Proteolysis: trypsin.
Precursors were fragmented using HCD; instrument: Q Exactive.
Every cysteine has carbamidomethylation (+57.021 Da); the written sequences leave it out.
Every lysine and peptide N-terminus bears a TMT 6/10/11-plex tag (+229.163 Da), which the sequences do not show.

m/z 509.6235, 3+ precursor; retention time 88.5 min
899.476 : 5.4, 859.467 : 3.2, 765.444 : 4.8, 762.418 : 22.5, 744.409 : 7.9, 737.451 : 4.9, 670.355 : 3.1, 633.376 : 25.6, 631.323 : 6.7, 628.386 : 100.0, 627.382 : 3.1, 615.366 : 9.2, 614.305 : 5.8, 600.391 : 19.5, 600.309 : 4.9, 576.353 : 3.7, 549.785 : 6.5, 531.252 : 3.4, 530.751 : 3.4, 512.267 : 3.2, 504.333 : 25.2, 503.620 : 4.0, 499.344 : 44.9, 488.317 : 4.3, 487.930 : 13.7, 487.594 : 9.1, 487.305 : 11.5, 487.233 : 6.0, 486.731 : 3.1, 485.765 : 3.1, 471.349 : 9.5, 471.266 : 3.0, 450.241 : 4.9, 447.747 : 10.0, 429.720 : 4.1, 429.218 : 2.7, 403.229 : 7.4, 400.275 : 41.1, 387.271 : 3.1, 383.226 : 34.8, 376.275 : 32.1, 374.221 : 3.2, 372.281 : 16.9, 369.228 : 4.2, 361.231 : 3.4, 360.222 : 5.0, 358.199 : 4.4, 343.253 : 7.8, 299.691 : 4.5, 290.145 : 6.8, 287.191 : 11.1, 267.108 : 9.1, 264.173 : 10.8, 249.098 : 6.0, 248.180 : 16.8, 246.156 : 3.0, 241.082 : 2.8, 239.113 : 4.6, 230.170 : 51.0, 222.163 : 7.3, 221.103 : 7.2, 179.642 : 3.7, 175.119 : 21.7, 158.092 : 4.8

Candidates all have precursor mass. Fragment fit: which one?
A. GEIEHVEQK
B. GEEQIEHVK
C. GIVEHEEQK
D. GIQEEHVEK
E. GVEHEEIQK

C
Ion types: b and y; matched: 6 for A, 2 for B, 14 for C, 3 for D and 4 for E.

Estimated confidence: high, 99%
Ions assigned: 376.275 -> y1, 504.333 -> y2, 633.376 -> y3, 762.418 -> y4, 899.476 -> y5, 450.241 -> y5++, 287.191 -> b1, 400.275 -> b2, 499.344 -> b3, 628.386 -> b4, 765.444 -> b5, 383.226 -> b5++, 447.747 -> b6++, 512.267 -> b7++, 487.305 -> y2-NH3, 615.366 -> y3-H2O, 744.409 -> y4-H2O, 374.221 -> b5-H2O++, 372.281 -> a2, 471.349 -> a3, 600.391 -> a4, 737.451 -> a5, 503.620 -> precursor-H2O+++, 239.113 -> int. EH-CO, 249.098 -> int. EH-H2O, 267.108 -> int. EH, 230.170 -> intact tag